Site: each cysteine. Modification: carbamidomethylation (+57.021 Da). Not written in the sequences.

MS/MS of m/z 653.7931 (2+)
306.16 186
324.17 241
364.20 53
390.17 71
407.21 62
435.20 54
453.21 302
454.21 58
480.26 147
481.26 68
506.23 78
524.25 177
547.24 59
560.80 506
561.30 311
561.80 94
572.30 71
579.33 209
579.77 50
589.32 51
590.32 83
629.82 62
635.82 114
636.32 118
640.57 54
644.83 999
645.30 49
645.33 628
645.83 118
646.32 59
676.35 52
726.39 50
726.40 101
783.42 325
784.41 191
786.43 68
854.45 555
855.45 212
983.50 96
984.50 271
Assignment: EGHEAGFVSMSR
How sure: very high, 99%
Other possibilities: none
Chemical formula: C54H83N17O19S
Monoisotopic mass: 1305.5772 Da
Precursor mass error: -4.2 ppm
Taxon: Saccharomyces cerevisiae
Neutral mass: 1305.572 Da
Peaks accounted for: parent-H2O^2 at 644.83, y8 at 854.45, y10^2 at 560.80, y7 at 783.42, b4 at 453.21, b3 at 324.17, y8 M+1 at 855.45, y5 at 579.33, y7 M+1 at 784.41, b3-H2O at 306.16, b5 at 524.25, y4 at 480.26, y6 at 726.40, y9 at 983.50, b5-H2O at 506.23, b4 M+1 at 454.21, b4-H2O at 435.20, y11^2 at 589.32

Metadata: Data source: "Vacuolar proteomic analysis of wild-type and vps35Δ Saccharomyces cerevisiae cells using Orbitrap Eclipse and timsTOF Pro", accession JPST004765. Sample: Saccharomyces cerevisiae. Sample conditions: strain: BY4741; material: isolated vacuoles; genotype: vps35 deletion; time: stationary phase. Digested with trypsin. Expect fragment mass errors of up to 0.5 m/z.